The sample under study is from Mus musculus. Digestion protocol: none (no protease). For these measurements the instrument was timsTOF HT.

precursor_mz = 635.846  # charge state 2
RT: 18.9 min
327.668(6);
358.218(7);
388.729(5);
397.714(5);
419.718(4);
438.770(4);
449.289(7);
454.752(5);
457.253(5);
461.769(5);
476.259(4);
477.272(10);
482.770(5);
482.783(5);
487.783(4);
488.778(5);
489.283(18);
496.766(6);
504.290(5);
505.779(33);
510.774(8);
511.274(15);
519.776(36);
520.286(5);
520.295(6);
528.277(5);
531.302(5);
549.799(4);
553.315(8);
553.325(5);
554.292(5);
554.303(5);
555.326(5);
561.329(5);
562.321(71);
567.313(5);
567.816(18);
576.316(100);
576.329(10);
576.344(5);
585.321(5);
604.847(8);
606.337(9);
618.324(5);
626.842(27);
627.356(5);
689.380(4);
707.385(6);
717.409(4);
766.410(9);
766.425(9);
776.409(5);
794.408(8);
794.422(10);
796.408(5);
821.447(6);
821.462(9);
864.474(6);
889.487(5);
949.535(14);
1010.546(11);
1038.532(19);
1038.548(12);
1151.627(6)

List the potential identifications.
{"SSFKRTSPFLT": "confident, 99%"}

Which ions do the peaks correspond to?
397.71 [b7++], 477.27 [y4+], 510.77 [b9-H2O++], 519.78 [b9++], 567.31 [b10-H2O++], 576.32 [b10++], 606.34 [b5+], 626.84 [parent-H2O++], 689.38 [b6-H2O+], 707.39 [b6+], 766.43 [a7+], 776.41 [b7-H2O+], 794.42 [b7+], 821.45 [y7+], 949.54 [y8+], 1010.55 [a9+], 1038.53 [b9+], 1151.63 [b10+]

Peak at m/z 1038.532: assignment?
That peak, m/z 1038.532, is b9+: the first 9 residues (SSFKRTSPF), charge 1+.

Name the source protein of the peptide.
Glycine dehydrogenase (decarboxylating), mitochondrial (Gldc, Q91W43), residues 516 to 526.

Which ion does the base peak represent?
You are looking at b10++ at m/z 576.316, which corresponds to the first 10 residues (SSFKRTSPFL), charge 2+.

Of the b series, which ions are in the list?
b5, b6, b7, b9 and b10.